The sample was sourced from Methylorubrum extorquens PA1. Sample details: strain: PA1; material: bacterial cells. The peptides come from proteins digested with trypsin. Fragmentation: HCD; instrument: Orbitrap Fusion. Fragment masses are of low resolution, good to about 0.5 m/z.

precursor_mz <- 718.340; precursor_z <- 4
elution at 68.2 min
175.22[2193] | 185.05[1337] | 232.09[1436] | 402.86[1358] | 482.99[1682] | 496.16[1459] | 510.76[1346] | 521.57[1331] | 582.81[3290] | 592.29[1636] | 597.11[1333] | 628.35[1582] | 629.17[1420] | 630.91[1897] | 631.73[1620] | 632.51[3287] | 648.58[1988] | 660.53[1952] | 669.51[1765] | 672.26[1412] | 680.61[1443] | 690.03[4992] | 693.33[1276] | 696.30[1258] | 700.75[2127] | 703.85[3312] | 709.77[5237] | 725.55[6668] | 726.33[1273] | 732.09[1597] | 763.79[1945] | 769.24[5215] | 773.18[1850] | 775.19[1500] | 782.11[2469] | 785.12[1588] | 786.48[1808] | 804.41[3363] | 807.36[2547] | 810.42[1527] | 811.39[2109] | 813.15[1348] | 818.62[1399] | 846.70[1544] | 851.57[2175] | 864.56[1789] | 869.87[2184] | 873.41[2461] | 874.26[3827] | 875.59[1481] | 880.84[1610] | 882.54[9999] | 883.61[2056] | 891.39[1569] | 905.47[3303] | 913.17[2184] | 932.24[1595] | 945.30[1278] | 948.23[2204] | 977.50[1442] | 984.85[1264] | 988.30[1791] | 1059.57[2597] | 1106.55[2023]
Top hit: DRVDQALNHVDDAIGSGMATSANLEDR (very likely, 90%)
Modified residues: none | Theoretical neutral mass: 2869.3261 Da | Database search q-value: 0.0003 | Order not shown by the fragments: D1-A13, S16-G17, S21-D26
Peak annotations: 175.22 (y1) | 402.86 (y7^2) | 628.35 (y5-H2O) | 632.51 (b11^2 or b18^3) | 690.03 (b12^2 or b20^3) | 725.55 (b13^2) | 782.11 (b14^2) | 786.48 (y7-H2O) | 804.41 (y7) | 810.42 (b15^2) | 882.54 (b17^2) | 905.47 (y8) | 948.23 (b18^2)